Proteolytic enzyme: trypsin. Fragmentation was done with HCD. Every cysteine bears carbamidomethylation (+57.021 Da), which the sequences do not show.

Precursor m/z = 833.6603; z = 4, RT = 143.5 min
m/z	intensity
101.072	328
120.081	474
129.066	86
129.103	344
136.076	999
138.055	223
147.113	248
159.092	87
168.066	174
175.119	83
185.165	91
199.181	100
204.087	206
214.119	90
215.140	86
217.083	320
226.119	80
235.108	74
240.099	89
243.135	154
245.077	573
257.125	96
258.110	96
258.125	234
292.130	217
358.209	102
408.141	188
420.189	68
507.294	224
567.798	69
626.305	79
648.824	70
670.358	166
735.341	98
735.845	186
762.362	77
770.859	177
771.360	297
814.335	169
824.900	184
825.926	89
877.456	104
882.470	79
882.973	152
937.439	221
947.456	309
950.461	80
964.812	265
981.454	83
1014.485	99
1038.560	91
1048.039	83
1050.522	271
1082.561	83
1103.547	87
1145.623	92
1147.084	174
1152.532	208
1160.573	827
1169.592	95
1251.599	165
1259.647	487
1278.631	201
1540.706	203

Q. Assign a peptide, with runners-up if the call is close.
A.
1) DEYYSRPLQVM[Oxidation]AAYQQIVGGVNYYFNVK (0.99)

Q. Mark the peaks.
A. imm(Q) 101.072, imm(F) 120.081, y1-H2O 129.103, imm(Y) 136.076, y1 147.113, VN internal 214.119, a2 217.083, AY internal 235.108, b2 245.077, QQ internal 257.125, YQ internal 292.130, b3 408.141, YQQ internal 420.189, y4 507.294, b10^2+ 626.305, y5 670.358, b12^2+ 735.341, b13^2+ 770.859, b13^2+ 13C 771.360, b6 814.335, y7 947.456, y9 1103.547, b9 1152.532, y10 1160.573, b10 1251.599, y11 1259.647, b13 1540.706

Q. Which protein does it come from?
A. Cystatin-D (CST5, P28325), residues 62 to 89.

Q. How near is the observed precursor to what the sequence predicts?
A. Error +3.0 ppm vs. calculated m/z 833.6578.

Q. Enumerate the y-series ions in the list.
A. y1, y4, y5, y7, y9, y10 and y11.